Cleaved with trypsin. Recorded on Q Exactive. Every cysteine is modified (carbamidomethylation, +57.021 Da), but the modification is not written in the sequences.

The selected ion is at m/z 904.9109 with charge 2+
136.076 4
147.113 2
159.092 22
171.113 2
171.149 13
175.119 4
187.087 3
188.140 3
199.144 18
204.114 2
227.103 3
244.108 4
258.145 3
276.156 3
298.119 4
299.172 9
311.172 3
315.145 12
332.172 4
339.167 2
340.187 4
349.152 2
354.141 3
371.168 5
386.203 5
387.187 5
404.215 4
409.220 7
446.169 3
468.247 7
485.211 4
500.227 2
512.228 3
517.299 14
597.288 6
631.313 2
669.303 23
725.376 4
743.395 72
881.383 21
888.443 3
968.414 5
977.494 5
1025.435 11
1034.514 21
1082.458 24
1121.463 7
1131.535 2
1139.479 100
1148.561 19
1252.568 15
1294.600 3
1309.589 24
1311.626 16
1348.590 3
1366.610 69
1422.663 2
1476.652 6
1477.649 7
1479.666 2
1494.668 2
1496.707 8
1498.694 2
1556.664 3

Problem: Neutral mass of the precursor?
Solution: M = (m/z − 1.00728) × 2 = 1807.807 Da.

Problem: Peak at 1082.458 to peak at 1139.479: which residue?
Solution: Gap of 57.021 observed, consistent with residue mass 57.021 for glycine (G).

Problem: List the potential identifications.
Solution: AGWQGGIGGGSPDMEAYR
P(correct): 99%

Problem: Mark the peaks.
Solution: 175.12: y1 | 409.22: y3 | 669.30: y5 | 881.38: y7 | 968.41: y8 | 1025.44: y9 | 1082.46: y10 | 1139.48: y11 | 1252.57: y12 | 1309.59: y13 | 1366.61: y14 | 1494.67: y15 | 315.15: b3 | 500.23: b5 | 1121.46: y11-H2O | 1348.59: y14-H2O | 1476.65: y15-H2O | 1477.65: y15-NH3 | 171.11: GI internal | 244.11: GW internal | 136.08: imm. Y | 159.09: imm. W

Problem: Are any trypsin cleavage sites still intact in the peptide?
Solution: None.

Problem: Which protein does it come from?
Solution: Alpha amylase, catalytic domain protein (TPHV1_20117, A0A0B7GXD0, Treponema phagedenis), residues 267 to 284; the same sequence is also encoded elsewhere (other genes: 1).